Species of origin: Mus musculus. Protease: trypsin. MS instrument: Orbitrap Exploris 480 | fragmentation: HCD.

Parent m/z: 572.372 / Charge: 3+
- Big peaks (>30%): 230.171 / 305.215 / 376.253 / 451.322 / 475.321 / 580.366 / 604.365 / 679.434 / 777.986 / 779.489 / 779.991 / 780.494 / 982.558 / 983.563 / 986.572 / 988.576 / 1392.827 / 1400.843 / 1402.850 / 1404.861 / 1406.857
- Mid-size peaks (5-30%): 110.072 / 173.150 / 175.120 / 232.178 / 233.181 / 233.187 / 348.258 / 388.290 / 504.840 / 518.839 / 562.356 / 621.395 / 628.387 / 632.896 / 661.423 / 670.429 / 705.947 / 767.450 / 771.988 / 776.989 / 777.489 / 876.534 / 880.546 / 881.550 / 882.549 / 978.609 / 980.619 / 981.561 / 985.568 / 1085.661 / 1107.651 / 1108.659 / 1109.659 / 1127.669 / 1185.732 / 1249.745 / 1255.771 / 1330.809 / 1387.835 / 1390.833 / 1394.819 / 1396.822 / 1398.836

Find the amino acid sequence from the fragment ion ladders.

With a charge of 3+, the precursor at m/z 572.372 amounts to 1714.094 Da as a neutral molecule.

y series read C-terminus first; origin at water plus a proton (19.018):
y1 451.322: +432.304 = K(+304.21)
y2 580.366: +129.044 = E
y3 679.434: +99.068 = V
Spacing between the final y ion and MH+: 1035.67 = a stretch that the mass alone does not identify

The b series is read from the N-terminus and starts from a proton (1.007):
b1 376.253: +375.246 = A with the terminal +304.21
b2 475.321: +99.068 = V
b3 604.365: +129.044 = E

Across the two ladders, b 604.365 to the complement of y 679.434: 432.31 = K(+304.21)

The matched peptide reads (+304.21)-AVEK(+304.21)VEK(+304.21) and has a calculated mass of 1714.081 Da.

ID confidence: almost certain
Labelled peaks: 451.32 y1; 580.37 y2; 679.43 y3; 670.43 y6++; 376.25 b1; 475.32 b2; 604.37 b3; 518.84 b4++; 632.90 b6++; 562.36 y2-H2O; 661.42 y3-H2O; 348.26 a1; 305.22 intact tag